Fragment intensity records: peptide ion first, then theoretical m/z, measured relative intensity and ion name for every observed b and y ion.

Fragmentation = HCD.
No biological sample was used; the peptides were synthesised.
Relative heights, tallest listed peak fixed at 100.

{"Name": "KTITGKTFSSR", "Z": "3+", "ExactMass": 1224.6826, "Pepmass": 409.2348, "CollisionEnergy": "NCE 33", "msms": [[175.1190, 39, "y1"], [230.1499, 5, "b2"], [262.1510, 11, "y2"], [349.1830, 61, "y3"], [363.2007, 8, "y6++"], [391.7114, 10, "y7++"], [442.2352, 40, "y8++"], [496.2514, 77, "y4"], [498.7773, 15, "y9++"], [501.3031, 8, "b5"], [549.3011, 14, "y10++"], [597.2991, 100, "y5"], [725.3940, 14, "y6"], [782.4155, 49, "y7"], [883.4632, 77, "y8"]]}

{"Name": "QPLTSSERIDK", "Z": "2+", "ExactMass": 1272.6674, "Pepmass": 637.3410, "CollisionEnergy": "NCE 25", "msms": [[147.1128, 22, "y1"], [226.1186, 8, "b2"], [262.1397, 15, "y2"], [339.2027, 13, "b3"], [375.2238, 7, "y3"], [440.2504, 3, "b4"], [468.2433, 29, "y8++"], [524.7853, 36, "y9++"], [531.3250, 16, "y4"], [564.2882, 100, "b10++"], [573.3117, 8, "y10++"], [614.3144, 3, "b6"], [660.3675, 7, "y5"], [747.3995, 27, "y6"], [834.4316, 44, "y7"], [935.4792, 31, "y8"], [1012.5422, 3, "b9"], [1048.5634, 27, "y9"]]}

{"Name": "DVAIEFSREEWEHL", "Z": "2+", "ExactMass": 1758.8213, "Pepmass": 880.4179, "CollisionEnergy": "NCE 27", "msms": [[132.1019, 1, "y1"], [215.1026, 25, "b2"], [269.1608, 98, "y2"], [286.1397, 53, "b3"], [398.2034, 18, "y3"], [399.2238, 12, "b4"], [528.2664, 6, "b5"], [584.2827, 15, "y4"], [588.7802, 2, "b10++"], [616.7884, 7, "y9++"], [675.3348, 3, "b6"], [681.3097, 7, "y10++"], [681.8199, 4, "b11++"], [713.3253, 5, "y5"], [737.8517, 16, "y11++"], [746.3412, 3, "b12++"], [762.3668, 2, "b7"], [773.3702, 30, "y12++"], [814.8706, 100, "b13++"], [822.9045, 25, "y13++"], [842.3679, 3, "y6"], [918.4680, 4, "b8"], [998.4690, 2, "y7"], [1047.5105, 5, "b9"], [1085.5011, 9, "y8"], [1176.5531, 19, "b10"], [1232.5695, 11, "y9"], [1361.6121, 12, "y10"], [1362.6324, 16, "b11"], [1491.6750, 13, "b12"]]}

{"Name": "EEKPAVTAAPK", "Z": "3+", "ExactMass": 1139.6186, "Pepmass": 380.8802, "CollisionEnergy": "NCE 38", "msms": [[147.1128, 22, "y1"], [193.6235, 1, "y4++"], [244.1656, 100, "y2"], [259.0925, 1, "b2"], [315.2027, 19, "y3"], [386.2398, 13, "y4"], [387.1874, 1, "b3"], [487.2875, 14, "y5"], [555.2773, 2, "b5"], [586.3559, 1, "y6"], [654.3457, 1, "b6"], [657.3930, 1, "y7"], [754.4457, 1, "y8"]]}

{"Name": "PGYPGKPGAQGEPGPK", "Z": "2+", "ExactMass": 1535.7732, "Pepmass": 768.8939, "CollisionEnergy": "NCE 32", "msms": [[147.1128, 1, "y1"], [155.0815, 26, "b2"], [244.1656, 9, "y2"], [301.1870, 5, "y3"], [318.1448, 19, "b3"], [398.2398, 61, "y4"], [415.1976, 5, "b4"], [469.2405, 7, "y10++"], [472.2191, 4, "b5"], [533.2880, 5, "y11++"], [561.7988, 2, "y12++"], [570.2776, 1, "b12++"], [584.3038, 5, "y6"], [600.3140, 14, "b6"], [610.3251, 46, "y13++"], [647.3148, 1, "b14++"], [691.8568, 9, "y14++"], [712.3624, 4, "y7"], [720.3675, 4, "y15++"], [783.3995, 2, "y8"], [825.4254, 1, "b9"], [840.4210, 5, "y9"], [937.4738, 100, "y10"], [1065.5687, 3, "y11"], [1122.5902, 8, "y12"], [1139.5480, 12, "b12"], [1219.6429, 26, "y13"], [1293.6222, 2, "b14"]]}

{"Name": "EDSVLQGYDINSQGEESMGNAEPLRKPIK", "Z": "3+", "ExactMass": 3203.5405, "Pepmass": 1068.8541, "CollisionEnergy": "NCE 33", "msms": [[147.1128, 20, "y1"], [245.0768, 45, "b2"], [332.1089, 88, "b3"], [357.2496, 42, "y3"], [431.1772, 48, "b4"], [485.3446, 17, "y4"], [544.2613, 16, "b5"], [641.4457, 12, "y5"], [851.5825, 100, "y7"], [878.4565, 24, "y16++"], [980.6251, 17, "y8"], [1043.0233, 29, "y19++"], [1099.5653, 30, "y20++"], [1157.0789, 26, "y21++"], [1222.7267, 28, "y11"], [1238.6105, 14, "y22++"], [1267.1212, 55, "y23++"], [1353.7671, 15, "y12"], [1387.6925, 15, "y25++"], [1440.7992, 25, "y13"], [1755.9058, 16, "y16"]]}

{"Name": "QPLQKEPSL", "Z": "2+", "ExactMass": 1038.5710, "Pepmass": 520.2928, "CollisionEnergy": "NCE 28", "msms": [[132.1019, 34, "y1"], [219.1339, 21, "y2"], [226.1186, 2, "b2"], [298.1818, 6, "b5++"], [316.1867, 100, "y3"], [339.2027, 27, "b3"], [351.1951, 3, "y6++"], [407.7371, 24, "y7++"], [445.2293, 11, "y4"], [454.7455, 33, "b8++"], [456.2635, 16, "y8++"], [467.2613, 3, "b4"], [573.3243, 74, "y5"], [701.3828, 35, "y6"], [724.3988, 3, "b6"], [814.4669, 36, "y7"], [908.4836, 2, "b8"], [911.5197, 3, "y8"]]}

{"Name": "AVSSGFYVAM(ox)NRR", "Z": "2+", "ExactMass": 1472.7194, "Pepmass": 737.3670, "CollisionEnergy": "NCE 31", "msms": [[171.1128, 88, "b2"], [175.1190, 100, "y1"], [258.1448, 59, "b3"], [402.1983, 20, "b5"], [445.2630, 12, "y3"], [549.2667, 25, "b6"], [565.2822, 15, "y9++"], [608.7982, 23, "y10++"], [652.3142, 71, "y11++"], [663.3355, 16, "y5"], [712.3301, 32, "b7"], [762.4039, 14, "y6"], [1216.5891, 29, "y10"], [1299.6150, 15, "b12"], [1303.6212, 28, "y11"]]}